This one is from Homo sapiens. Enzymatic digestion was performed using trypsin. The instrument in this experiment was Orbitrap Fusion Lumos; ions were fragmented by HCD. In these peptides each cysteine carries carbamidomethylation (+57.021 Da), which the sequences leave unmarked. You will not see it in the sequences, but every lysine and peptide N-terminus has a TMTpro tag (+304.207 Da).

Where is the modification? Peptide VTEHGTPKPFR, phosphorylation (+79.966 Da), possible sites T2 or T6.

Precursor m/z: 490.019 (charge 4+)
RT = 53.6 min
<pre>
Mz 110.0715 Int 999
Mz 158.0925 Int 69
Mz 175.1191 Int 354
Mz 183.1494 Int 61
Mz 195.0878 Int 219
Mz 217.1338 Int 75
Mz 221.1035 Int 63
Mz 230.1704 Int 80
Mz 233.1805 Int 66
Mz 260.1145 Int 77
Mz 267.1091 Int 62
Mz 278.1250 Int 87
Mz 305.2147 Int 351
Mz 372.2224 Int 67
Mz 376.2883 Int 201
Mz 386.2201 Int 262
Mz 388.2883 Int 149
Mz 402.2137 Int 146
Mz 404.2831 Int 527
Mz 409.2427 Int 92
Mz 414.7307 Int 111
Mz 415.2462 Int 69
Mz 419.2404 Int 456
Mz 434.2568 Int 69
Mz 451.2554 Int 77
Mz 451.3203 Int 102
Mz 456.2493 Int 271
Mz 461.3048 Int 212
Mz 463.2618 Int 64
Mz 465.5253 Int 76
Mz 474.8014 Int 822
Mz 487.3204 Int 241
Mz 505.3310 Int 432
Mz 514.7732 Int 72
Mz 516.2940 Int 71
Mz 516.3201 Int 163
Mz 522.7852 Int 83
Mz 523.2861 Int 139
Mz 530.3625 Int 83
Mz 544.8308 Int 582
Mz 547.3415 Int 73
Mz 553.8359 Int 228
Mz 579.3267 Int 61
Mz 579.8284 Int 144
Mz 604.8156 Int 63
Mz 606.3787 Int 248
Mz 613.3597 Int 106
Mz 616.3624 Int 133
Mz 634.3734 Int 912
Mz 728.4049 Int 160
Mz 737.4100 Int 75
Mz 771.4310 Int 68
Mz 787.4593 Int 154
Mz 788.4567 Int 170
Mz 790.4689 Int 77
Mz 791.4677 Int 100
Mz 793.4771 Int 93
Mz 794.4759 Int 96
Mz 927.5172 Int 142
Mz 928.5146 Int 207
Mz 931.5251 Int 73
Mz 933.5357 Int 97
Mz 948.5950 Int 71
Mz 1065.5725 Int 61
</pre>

The observation of b4²⁺ at 386.2201, b2 at 505.3310 and b3 at 634.3734 is consistent with T6 and inconsistent with T2. With the modification at T6, the peptide reads VTEHGT[Phospho]PKPFR.

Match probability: 99%
Labelled peaks: y1 at 175.1191; y3 at 419.2404; y5 at 948.5950; y5²⁺ at 474.8014; b1 at 404.2831; b2 at 505.3310; b3 at 634.3734; b4 at 771.4310; b4²⁺ at 386.2201; b5²⁺ at 414.7307; y1-NH3 at 158.0925; y3-NH3 at 402.2137; y6-H3PO4²⁺ at 516.3201; y7-H3PO4²⁺ at 544.8308; y8-H3PO4²⁺ at 613.3597; y10-H3PO4²⁺ at 728.4049; b2-H2O at 487.3204; b3-H2O at 616.3624; b6-H3PO4²⁺ at 456.2493; a1 at 376.2883; a3 at 606.3787; parent-H3PO4⁴⁺ at 465.5253; int. HG at 195.0878; int. EH at 267.1091; int. PK at 530.3625; H immonium at 110.0715; intact tag at 305.2147